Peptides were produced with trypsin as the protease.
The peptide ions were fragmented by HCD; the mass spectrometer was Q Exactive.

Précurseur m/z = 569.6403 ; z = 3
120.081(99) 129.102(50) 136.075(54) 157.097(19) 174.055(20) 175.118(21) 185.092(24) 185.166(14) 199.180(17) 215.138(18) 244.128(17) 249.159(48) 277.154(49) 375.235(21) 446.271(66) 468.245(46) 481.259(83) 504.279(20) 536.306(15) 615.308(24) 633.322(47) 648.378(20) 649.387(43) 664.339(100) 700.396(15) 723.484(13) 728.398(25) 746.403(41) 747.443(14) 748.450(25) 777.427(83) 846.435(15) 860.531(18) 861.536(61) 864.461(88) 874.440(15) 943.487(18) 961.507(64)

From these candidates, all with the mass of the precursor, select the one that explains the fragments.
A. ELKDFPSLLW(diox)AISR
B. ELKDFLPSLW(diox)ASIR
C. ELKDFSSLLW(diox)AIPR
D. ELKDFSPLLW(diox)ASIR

Answer: B

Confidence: 90%
Explained peaks: 175.118 -> y1, 375.235 -> y3, 446.271 -> y4, 664.339 -> y5, 777.427 -> y6, 864.461 -> y7, 961.507 -> y8, 481.259 -> y8²⁺, 633.322 -> b5, 746.403 -> b6, 468.245 -> b4-H2O, 615.308 -> b5-H2O, 728.398 -> b6-H2O, 215.138 -> a2, 157.097 -> int(PS-CO), 185.092 -> int(PS), 244.128 -> int(KD), 504.279 -> int(LKDF), 120.081 -> F immonium